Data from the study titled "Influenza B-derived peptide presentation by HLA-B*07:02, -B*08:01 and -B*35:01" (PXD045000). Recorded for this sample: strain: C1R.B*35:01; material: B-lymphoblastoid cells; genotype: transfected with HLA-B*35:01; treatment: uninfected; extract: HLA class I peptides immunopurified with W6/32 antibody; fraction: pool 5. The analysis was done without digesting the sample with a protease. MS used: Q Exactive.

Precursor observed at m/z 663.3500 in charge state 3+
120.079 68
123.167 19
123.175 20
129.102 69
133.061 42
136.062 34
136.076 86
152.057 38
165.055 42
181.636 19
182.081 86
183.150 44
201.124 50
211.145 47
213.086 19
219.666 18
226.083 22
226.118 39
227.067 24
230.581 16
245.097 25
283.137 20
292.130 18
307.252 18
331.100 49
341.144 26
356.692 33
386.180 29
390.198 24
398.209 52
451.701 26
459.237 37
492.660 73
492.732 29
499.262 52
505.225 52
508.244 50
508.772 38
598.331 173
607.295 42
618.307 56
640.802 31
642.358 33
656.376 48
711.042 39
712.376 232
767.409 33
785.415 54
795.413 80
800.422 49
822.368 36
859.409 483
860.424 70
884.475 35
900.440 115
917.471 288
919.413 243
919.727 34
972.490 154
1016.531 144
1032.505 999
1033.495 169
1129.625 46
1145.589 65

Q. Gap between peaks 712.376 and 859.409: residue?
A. Difference 147.033, in line with methionine (M) with oxidation (residue mass 147.035).

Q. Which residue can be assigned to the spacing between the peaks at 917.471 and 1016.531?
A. A difference of 99.060 is observed; it matches valine (V), residue mass 99.068.

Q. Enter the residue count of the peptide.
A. Residues: 17.

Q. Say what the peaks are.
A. 133.061: y1 | 356.692: b6²⁺ | 386.180: b3 | 390.198: y3 | 459.237: y8²⁺ | 499.262: b4 | 505.225: y4 | 508.772: y9²⁺ | 598.331: b5 | 618.307: y5 | 712.376: b6 | 795.413: b7-CH4SO | 859.409: b7 | 900.440: y8-NH3 | 917.471: y8 | 972.490: b8 | 1016.531: y9 | 1129.625: y10

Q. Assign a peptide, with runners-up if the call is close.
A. {"RNDIVNM[Oxidation]LVGNKIDKEN": "99%"}